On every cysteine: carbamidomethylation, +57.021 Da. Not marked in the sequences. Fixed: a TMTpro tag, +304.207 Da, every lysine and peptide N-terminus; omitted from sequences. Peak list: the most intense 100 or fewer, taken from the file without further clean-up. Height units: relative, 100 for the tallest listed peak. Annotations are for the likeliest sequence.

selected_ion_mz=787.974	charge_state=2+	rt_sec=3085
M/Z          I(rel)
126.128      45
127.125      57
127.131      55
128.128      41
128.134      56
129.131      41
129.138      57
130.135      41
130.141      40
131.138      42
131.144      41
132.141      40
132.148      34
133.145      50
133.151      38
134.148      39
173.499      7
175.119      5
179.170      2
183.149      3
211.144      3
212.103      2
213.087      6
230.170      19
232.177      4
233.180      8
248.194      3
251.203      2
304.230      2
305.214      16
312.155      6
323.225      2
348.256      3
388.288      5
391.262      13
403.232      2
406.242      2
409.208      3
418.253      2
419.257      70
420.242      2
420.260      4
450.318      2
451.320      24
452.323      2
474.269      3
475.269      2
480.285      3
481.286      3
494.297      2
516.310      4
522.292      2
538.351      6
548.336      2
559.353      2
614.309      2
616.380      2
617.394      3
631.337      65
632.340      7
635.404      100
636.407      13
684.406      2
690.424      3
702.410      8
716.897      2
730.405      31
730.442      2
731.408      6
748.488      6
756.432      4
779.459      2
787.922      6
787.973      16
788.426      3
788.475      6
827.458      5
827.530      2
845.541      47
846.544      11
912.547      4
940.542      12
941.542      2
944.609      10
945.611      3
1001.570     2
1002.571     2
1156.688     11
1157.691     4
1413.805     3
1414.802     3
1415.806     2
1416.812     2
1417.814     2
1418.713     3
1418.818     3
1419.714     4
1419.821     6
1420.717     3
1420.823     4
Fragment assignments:
| m/z | ion |
|---|---|
| 451.320 | y1 |
| 538.351 | y2 |
| 635.404 | y3 |
| 748.488 | y4 |
| 845.541 | y5 |
| 944.609 | y6 |
| 1156.688 | y8 |
| 419.257 | b1 |
| 516.310 | b2 |
| 631.337 | b3 |
| 730.405 | b4 |
| 827.458 | b5 |
| 940.542 | b6 |
| 617.394 | y3-H2O |
| 827.530 | y5-H2O |
| 614.309 | b3-NH3 |
| 391.262 | a1 |
| 702.410 | a4 |
| 912.547 | a6 |
| 779.459 | prec-NH3++ |
| 787.973 | prec++ |
| 183.149 | internal-PL-CO |
| 211.144 | internal-PL |
| 213.087 | internal-PD |
| 312.155 | internal-PDV |
| 409.208 | internal-PDVP |
| 522.292 | internal-PDVPL |
| 305.214 | cleaved tag |
| 126.128 | reporter |
| 127.125 | reporter |
| 127.131 | reporter |
| 128.128 | reporter |
| 128.134 | reporter |
| 129.131 | reporter |
| 129.138 | reporter |
| 130.135 | reporter |
| 130.141 | reporter |
| 131.138 | reporter |
| 131.144 | reporter |
| 132.141 | reporter |
| 132.148 | reporter |
| 133.145 | reporter |
| 133.151 | reporter |
| 134.148 | reporter |
| 420.260 | b1 isotope |
| 452.323 | y1 isotope |
| 632.340 | b3 isotope |
| 636.407 | y3 isotope |
| 731.408 | b4 isotope |
| 788.475 | prec++ isotope |
| 846.544 | y5 isotope |
| 941.542 | b6 isotope |
| 945.611 | y6 isotope |
| 1157.691 | y8 isotope |
Possible identities:
* NPDVPLPSK 99%
Chemical formula: C59[13C]14H121N13[15N]4O20
Explained intensity: 89%
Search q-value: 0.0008
Source protein: Protein capicua homolog (Cic, A0A8I6APH0)
Species: Rattus norvegicus
Residues the ladder does not order: none

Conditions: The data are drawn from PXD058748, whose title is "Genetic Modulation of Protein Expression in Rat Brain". Sample species: Rattus norvegicus. Sample details: material: whole brain. Cleavage enzyme: trypsin. How were the spectra acquired? On Orbitrap Fusion, using HCD.